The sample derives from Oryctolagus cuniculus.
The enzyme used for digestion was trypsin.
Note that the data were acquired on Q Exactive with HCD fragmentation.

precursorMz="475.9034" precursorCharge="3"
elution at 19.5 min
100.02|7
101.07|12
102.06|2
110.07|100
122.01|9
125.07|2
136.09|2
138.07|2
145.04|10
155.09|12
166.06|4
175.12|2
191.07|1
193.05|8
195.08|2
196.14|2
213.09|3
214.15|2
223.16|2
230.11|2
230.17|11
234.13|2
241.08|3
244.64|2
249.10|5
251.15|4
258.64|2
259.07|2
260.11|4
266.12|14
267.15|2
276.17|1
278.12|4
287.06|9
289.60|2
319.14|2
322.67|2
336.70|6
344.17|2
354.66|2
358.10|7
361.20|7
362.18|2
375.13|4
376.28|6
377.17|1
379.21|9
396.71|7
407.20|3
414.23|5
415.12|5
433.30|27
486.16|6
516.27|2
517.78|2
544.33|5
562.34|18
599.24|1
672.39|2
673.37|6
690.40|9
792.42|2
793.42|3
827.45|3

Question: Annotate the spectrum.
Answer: {"376.28": "y1", "433.30": "y2", "562.34": "y3", "690.40": "y4", "827.45": "y5", "414.23": "y5^2+", "358.10": "b3", "486.16": "b4", "599.24": "b5", "544.33": "y3-H2O", "672.39": "y4-H2O", "673.37": "y4-NH3", "336.70": "y4-H2O^2+", "193.05": "a2", "223.16": "int LH-CO", "251.15": "int LH", "259.07": "int C[+45.9877]H-CO", "266.12": "int HQ", "287.06": "int C[+45.9877]H", "379.21": "int HQL", "415.12": "int C[+45.9877]HQ", "516.27": "int HQLH", "101.07": "imm(Q)", "102.06": "imm(E)", "110.07": "imm(H)", "230.17": "intact tag"}

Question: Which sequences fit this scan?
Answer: AC[+45.9877]HQLHQEGK[+229.1629] [0.99]

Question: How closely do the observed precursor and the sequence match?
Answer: The computed m/z is 475.9025; the error is therefore +2.0 ppm.